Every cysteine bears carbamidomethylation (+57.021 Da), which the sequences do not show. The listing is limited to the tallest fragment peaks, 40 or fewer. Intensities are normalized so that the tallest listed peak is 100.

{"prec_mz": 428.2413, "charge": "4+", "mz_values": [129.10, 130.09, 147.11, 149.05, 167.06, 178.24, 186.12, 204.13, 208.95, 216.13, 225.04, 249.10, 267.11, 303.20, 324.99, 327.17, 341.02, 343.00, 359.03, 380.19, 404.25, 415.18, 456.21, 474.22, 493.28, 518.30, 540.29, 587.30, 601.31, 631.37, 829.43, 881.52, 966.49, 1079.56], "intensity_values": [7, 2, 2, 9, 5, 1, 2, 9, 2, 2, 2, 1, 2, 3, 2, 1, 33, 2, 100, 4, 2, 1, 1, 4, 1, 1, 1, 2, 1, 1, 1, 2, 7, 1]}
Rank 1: SKEEILEHLINTVGK
P(correct): 99%
Also possible: none
Modifications: none; Elemental formula: C75H128N20O25; Calculated monoisotopic mass: 1708.9359 Da; Precursor mass error: +0.1 ppm; Explained intensity: 23%; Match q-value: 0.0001; Residues the ladder does not order: S1-K2, L6-E7, I10-N11
Identified fragments:
y2	204.13
y1-H2O	129.10
b8	966.49
b4	474.22
y3	303.20
b2	216.13
y8	881.52
y1	147.11
y2-H2O	186.12
b5	587.30
y1-NH3	130.09
y4	404.25
b4-H2O	456.21
y6	631.37
b7	829.43
b9 2+	540.29
b3-H2O	327.17

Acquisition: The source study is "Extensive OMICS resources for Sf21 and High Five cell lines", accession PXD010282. The study's record names Spodoptera frugiperda and Trichoplusia ni. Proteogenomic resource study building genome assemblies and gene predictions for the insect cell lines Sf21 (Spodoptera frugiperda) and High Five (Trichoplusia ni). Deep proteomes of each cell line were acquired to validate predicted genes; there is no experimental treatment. Recorded for this sample: strain: High Five; material: cells; extract: tryptic peptides, high pH reversed-phase prefractionated; method: MaxQuant Andromeda peak list, HCD FTMS. Protease for the digest: trypsin. Where isotope peaks gave a fragment's charge, it was converted to its singly charged m/z.